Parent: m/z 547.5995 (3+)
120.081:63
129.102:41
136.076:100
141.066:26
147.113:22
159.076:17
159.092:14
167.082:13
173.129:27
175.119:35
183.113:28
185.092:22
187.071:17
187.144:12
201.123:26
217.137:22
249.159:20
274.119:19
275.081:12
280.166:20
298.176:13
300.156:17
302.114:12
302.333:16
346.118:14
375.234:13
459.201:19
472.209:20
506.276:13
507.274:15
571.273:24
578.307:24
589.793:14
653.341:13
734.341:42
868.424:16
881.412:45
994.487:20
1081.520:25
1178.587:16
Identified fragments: 120.081 F immonium | 136.076 Y immonium | 159.076 a2 | 167.082 int. PS-H2O | 173.129 int. SL-CO | 175.119 y1 | 183.113 int. SL-H2O | 185.092 int. PS | 187.071 b2 | 201.123 int. SL | 280.166 int. PSL-H2O | 298.176 int. PSL | 300.156 b3 | 472.209 y3 | 571.273 y4 | 589.793 y9++ | 734.341 y5 | 881.412 y6 | 994.487 y7 | 1081.520 y8 | 1178.587 y9
Sequence: ADIYPSLFYVC[+57.0215]HR (0.99)
Mass error: -3.1 ppm
Share of listed intensity explained: 64%
Organism: Giardia duodenalis
Measured neutral mass: 1639.777 Da
Order not shown by the fragments: A1-D2, C11-H12

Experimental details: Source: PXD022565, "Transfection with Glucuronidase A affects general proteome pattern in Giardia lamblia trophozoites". In terms of species, the sample is from Giardia duodenalis assemblage B. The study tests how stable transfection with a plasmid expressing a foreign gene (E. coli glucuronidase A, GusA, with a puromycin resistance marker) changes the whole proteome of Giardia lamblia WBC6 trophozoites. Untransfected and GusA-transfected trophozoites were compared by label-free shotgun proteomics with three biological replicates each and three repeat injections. Sample details: strain: WBC6; material: trophozoites; genotype: wild type (untransfected); medium: modified TYI-S-33. Proteins were subjected to digestion with trypsin. The mass spectrometer used was Q Exactive HF, with HCD as the fragmentation method.